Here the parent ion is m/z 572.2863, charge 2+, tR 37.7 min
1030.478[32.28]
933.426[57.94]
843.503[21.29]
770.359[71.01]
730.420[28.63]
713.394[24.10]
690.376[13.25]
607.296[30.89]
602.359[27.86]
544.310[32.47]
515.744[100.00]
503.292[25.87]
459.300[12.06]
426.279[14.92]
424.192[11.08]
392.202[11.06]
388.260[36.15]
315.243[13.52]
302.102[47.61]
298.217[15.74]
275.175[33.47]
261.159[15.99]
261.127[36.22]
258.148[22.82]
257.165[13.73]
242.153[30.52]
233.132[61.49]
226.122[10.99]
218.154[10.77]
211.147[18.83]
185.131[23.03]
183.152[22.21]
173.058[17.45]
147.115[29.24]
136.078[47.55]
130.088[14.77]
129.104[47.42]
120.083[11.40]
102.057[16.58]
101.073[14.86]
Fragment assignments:
imm(Q)	101.073
y1-H2O	129.104
y1-NH3	130.088
imm(Y)	136.078
y1	147.115
a2	183.152
b2	211.147
internal PY-CO	233.132
internal PY	261.127
y2	261.159
y3	392.202
internal PYY	424.192
y8²⁺	515.744
y5	607.296
y6	770.359
y7	933.426
y8	1030.478
Peptide call: IPYYSQMNK (high)
Mods: none | Bond coverage: 7 of 8 | Order taken from the database: S5-Q6

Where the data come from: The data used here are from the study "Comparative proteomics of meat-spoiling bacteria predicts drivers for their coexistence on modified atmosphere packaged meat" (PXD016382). Sample details: material: bacterial cells; medium: meat simulation medium; time: exponential growth phase. Protease: trypsin. Recorded with HCD fragmentation (instrument: Q Exactive HF-X).